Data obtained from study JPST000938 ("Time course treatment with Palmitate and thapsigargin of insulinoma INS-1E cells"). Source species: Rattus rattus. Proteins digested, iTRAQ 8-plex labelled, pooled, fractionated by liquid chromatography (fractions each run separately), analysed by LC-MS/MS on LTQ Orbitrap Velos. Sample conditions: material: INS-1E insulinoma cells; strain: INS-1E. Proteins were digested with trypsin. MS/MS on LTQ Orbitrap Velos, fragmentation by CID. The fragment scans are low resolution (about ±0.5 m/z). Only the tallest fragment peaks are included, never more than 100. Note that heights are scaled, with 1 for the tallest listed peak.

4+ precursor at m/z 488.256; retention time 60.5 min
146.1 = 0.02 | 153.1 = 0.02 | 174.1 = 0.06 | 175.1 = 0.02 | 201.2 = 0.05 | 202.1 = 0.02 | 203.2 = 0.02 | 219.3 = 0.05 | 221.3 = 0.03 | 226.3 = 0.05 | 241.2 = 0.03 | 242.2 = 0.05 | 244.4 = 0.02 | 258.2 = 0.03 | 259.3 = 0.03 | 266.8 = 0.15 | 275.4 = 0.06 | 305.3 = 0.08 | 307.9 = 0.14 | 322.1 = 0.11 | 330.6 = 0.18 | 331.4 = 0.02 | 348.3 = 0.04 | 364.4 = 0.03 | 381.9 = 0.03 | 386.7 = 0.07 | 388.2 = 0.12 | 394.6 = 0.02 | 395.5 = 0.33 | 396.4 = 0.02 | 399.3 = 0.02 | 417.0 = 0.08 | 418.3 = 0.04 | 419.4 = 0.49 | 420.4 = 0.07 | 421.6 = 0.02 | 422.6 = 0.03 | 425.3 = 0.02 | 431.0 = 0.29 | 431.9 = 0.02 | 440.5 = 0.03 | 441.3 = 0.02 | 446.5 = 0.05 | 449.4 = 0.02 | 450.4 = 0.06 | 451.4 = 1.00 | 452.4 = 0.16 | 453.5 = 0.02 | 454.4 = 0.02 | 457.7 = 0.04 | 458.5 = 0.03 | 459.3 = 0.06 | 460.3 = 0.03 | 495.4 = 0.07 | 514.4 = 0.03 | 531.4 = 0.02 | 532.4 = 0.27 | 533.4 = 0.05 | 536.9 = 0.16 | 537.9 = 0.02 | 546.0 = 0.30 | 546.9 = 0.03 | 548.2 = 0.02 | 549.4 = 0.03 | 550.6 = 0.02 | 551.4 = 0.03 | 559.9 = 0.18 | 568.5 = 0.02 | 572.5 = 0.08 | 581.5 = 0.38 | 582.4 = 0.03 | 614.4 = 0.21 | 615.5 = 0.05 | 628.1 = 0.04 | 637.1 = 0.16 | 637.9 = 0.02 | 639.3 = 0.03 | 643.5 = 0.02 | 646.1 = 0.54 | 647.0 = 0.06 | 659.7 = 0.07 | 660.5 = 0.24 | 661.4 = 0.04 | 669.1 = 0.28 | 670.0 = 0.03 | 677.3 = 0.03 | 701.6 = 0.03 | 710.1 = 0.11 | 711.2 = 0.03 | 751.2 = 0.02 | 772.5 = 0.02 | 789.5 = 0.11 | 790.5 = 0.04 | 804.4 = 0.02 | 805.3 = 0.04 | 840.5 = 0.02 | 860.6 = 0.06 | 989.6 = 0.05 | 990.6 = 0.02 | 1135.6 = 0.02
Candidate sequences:
  (+304.21)-NLQEAEEW(+31.99)YK(+304.21), 0.90
Mods: an iTRAQ 8-plex tag on the N-terminus, dioxidation on W8 and an iTRAQ 8-plex tag on K10 | Elemental formula: C73[13C]14H132N20[15N]2O28 | Monoisotopic mass: 1948.9992 Da | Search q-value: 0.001
Fragment assignments: y1 at 451.4, y7²⁺ at 646.1, b1 at 419.4, y6²⁺ at 581.5, b4²⁺ at 395.5, y5²⁺ at 546.0, b5²⁺ at 431.0, b8²⁺ at 669.1, b2 at 532.4, b3 at 660.5, y2 at 614.4, b7²⁺ at 559.9, y1+i at 452.4, y5-H2O²⁺ at 536.9, y7-H2O²⁺ at 637.1, b2²⁺ at 266.8, y2²⁺ at 307.9, b4 at 789.5, y8²⁺ at 710.1, y3²⁺ at 417.0, b1+i at 420.4, b5 at 860.6, b2+i at 533.4, b6 at 989.6, y2+i at 615.5, b4+i at 790.5, b3+i at 661.4, b2-H2O at 514.4, b4-NH3 at 772.5, b3-NH3 at 643.5, b6+i at 990.6